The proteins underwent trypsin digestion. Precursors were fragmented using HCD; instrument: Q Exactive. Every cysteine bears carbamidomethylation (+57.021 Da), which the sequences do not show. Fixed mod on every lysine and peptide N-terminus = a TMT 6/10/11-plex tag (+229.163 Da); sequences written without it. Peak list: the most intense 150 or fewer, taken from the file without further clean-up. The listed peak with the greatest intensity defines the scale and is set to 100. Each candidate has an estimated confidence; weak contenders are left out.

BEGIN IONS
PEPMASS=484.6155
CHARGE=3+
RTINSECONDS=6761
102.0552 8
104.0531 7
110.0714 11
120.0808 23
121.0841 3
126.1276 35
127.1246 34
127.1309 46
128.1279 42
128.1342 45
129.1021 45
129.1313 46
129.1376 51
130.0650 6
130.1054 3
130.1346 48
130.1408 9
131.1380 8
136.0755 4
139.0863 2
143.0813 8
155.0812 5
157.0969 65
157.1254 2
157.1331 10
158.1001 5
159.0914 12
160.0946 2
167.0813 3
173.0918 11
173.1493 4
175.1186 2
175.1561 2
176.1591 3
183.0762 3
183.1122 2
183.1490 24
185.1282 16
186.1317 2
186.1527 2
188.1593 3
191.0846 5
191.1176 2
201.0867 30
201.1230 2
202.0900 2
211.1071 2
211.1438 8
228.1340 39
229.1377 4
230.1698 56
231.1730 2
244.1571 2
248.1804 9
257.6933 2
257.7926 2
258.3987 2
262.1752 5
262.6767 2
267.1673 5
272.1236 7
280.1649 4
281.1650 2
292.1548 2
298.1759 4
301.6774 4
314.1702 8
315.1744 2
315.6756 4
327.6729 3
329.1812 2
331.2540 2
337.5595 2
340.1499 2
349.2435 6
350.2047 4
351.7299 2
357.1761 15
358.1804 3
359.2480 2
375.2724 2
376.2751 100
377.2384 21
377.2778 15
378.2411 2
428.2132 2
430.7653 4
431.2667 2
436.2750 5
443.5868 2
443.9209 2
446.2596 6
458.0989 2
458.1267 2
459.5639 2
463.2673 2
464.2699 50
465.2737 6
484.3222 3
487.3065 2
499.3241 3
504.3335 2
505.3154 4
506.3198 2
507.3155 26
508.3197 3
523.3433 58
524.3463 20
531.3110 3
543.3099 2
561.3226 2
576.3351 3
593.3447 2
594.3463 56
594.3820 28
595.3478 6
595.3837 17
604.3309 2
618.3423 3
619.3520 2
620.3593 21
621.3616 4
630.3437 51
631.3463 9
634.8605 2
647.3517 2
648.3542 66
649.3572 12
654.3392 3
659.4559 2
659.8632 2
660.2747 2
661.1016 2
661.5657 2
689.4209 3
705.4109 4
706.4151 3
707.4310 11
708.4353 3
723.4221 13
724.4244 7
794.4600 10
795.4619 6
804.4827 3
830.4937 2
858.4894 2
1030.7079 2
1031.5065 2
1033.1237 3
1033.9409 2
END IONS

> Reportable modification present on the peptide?
No modifications to list.

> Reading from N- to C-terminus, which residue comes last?
K, lysine.

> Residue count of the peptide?
9 amino acid residues.

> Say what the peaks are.
y1 +K	376.2751
y2 +M	507.3155
y3 +S	594.3463
y4 +L	707.4310
y5 +P	804.4827
y6^2+ +S	446.2596
b1 +F	377.2384
b2 +S	464.2699
b3 +P	561.3226
b4 +S	648.3542
b6 +PL	858.4894
y1-NH3	359.2480
y3-H2O	576.3351
y4-H2O	689.4209
b3-H2O	543.3099
b4-H2O	630.3437
a1	349.2435
a2	436.2750
a4	620.3593
a6	830.4937
LS-H2O internal	183.1122
PL-CO internal	183.1490
LS internal	201.1230
PL internal	211.1438
SPS internal	272.1236
SPL-H2O internal	280.1649
SPL internal	298.1759
Imm-M	104.0531
Imm-F	120.0808
intact tag	230.1698
reporter	126.1276
reporter	127.1246
reporter	127.1309
reporter	128.1279
reporter	128.1342
reporter	129.1313
reporter	129.1376
reporter	130.1346
reporter	130.1408
reporter	131.1380
Imm-F 13C	121.0841
intact tag 13C	231.1730
y1 13C	377.2778
b1 13C	378.2411
b2 13C	465.2737
y2 13C	508.3197
y3 13C	595.3478
a4 13C	621.3616
b4-H2O 13C	631.3463
b4 13C	649.3572
y4 13C	708.4353

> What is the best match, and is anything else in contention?
FSPSPLSMK (99%)

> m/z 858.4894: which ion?
The annotation at m/z 858.4894 is b6, which stands for the first 6 residues (FSPSPL), charge 1+.